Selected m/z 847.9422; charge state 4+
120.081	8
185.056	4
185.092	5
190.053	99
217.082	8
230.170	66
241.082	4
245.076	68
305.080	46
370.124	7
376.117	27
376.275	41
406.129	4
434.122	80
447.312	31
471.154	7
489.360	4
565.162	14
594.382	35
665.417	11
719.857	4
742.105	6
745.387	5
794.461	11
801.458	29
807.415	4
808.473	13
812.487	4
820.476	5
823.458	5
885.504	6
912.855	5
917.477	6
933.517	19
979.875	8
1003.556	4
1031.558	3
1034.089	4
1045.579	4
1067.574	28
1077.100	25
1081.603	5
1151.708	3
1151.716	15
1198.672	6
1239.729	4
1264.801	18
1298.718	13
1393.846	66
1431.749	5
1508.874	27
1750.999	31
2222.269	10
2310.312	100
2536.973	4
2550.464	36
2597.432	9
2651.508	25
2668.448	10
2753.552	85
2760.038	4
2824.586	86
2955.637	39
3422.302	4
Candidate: [Acetyl]-M[Oxidation]DEMATTQISK[TMT6plex]DELDELK[TMT6plex]EAFAK[TMT6plex] (prob. 99%)
Modifications: acetylation on the N-terminus, oxidation on M1, a TMT 6/10/11-plex tag on K11, a TMT 6/10/11-plex tag on K18 and a TMT 6/10/11-plex tag on K23; Molecular formula: C138[13C]12H245N30[15N]3O50S2; Precursor mass error: -0.0 ppm; Explained intensity: 77%; Backbone bonds with an ion: 18 of 22; Source protein: Plastin-3 (PLS3, P13797); Order not shown by the fragments: T6-Q8, S10-K11, E13-L14
Ions assigned:
- 120.08: imm(F)
- 190.05: b1+
- 217.08: int(DE-CO)
- 230.17: whole tag
- 241.08: b2-CH4SO+
- 245.08: int(DE)
- 305.08: b2+
- 370.12: b3-CH4SO+
- 376.12: int(DEM)
- 376.28: y1+
- 406.13: a3+
- 434.12: b3+
- 447.31: y2+
- 565.16: b4+
- 594.38: y3+
- 665.42: y4+
- 794.46: y5+
- 808.47: y15+++
- 933.52: y12++
- 1151.72: y6+
- 1264.80: y7+
- 1393.85: y8+
- 1508.87: y9+
- 1751.00: y11+
- 2310.31: y14+
- 2753.55: y18+
- 2824.59: y19+
- 2955.64: y20+

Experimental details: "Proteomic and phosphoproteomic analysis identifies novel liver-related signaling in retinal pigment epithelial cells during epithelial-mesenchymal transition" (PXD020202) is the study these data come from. Species: Homo sapiens. Recorded for this sample: strain: hiPSC-derived retinal pigment epithelium (from IMR-90 fibroblast iPSCs); material: cells. Proteins were cut into peptides with trypsin. Spectra were acquired on Q Exactive. Multiply charged fragments may be listed at their singly charged m/z, since the data were charge-deconvoluted.